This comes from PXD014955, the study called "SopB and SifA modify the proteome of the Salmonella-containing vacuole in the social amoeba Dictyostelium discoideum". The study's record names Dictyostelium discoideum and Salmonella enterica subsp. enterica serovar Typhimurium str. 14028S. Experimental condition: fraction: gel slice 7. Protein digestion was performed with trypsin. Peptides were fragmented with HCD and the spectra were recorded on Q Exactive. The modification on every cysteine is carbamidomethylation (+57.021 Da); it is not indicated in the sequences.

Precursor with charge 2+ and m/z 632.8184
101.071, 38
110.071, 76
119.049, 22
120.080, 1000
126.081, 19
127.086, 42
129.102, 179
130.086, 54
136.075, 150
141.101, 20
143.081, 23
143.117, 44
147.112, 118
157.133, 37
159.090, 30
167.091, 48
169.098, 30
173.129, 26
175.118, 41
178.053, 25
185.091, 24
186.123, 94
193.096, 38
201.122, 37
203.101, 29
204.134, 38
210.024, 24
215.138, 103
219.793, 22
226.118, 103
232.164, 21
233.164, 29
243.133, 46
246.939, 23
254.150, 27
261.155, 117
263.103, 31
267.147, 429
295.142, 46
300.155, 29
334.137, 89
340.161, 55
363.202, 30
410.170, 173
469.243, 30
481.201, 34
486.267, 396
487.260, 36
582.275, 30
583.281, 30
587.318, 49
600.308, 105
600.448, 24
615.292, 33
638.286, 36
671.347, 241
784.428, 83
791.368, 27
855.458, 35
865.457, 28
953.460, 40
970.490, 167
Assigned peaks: 147.11 (y1 +K); 261.16 (y2 +N); 486.27 (y4 +PQ); 600.31 (y5 +N); 671.35 (y6 +A); 784.43 (y7 +I); 855.46 (y8 +A); 970.49 (y9 +N[Deamidated]); 295.14 (b2 +FF); 410.17 (b3 +N[Deamidated]); 481.20 (b4 +A); 129.10 (y1-H2O); 130.09 (y1-NH3); 469.24 (y4-NH3); 583.28 (y5-NH3); 953.46 (y9-NH3); 267.15 (a2); 226.12 (internal PQ); 263.10 (internal FN[Deamidated]); 300.16 (internal N[Deamidated]AI); 334.14 (internal FN[Deamidated]A); 340.16 (internal NPQ); 101.07 (Q immonium); 120.08 (F immonium)
Shortlist:
1. FFN[Deamidated]AIANPQNK (almost certain, 99%)
PTMs: deamidation on N3; Error: -2.0 ppm; Share of listed intensity explained: 71%; Cleavages seen: 8 of 10; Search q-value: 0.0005; Protein: NADH dehydrogenase [ubiquinone] 1 alpha subcomplex subunit 9, mitochondrial (ndufa9, Q559Z0); Location: 346-356; Neutral mass: 1263.622 Da; Stretches of unproven order: P8-Q9